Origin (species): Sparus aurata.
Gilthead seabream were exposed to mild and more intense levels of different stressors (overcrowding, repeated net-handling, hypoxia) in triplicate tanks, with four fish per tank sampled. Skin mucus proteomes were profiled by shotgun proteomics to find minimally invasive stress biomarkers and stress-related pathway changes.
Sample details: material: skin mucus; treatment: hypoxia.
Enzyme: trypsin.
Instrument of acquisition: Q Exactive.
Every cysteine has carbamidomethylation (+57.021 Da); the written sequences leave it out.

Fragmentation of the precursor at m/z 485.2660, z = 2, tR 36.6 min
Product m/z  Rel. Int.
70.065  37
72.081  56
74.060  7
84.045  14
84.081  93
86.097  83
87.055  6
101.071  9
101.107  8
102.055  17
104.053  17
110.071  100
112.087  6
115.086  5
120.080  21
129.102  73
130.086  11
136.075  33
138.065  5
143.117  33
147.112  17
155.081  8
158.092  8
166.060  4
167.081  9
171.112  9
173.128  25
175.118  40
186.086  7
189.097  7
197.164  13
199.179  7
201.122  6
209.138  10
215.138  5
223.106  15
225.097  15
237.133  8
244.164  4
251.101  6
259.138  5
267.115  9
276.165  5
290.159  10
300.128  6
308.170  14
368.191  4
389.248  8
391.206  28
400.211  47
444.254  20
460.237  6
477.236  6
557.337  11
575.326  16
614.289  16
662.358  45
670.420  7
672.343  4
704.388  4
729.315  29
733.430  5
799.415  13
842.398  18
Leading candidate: AVHSWLTR
ID confidence: confident, 99%
Modifications: none
Elemental formula: C44H68N14O11
Calculated mass: 968.5192 Da
Precursor error: -1.8 ppm
Explained intensity: 48%
Cleavages seen: 6 of 7
Neutral mass: 968.517 Da
Order not shown by the fragments: A1-V2
Fragment assignments: 175.118 [y1+], 276.165 [y2+], 389.248 [y3+], 575.326 [y4+], 662.358 [y5+], 799.415 [y6+], 400.211 [y6++], 171.112 [b2+], 308.170 [b3+], 158.092 [y1-NH3+], 259.138 [y2-NH3+], 391.206 [y6-H2O++], 290.159 [b3-H2O+], 189.097 [b4-H2O++], 143.117 [a2+], 209.138 [internal VH-CO], 215.138 [internal LT], 225.097 [internal HS], 237.133 [internal VH], 72.081 [V immonium], 74.060 [T immonium], 86.097 [L/I immonium], 110.071 [H immonium], 112.087 [R-NH3 immonium]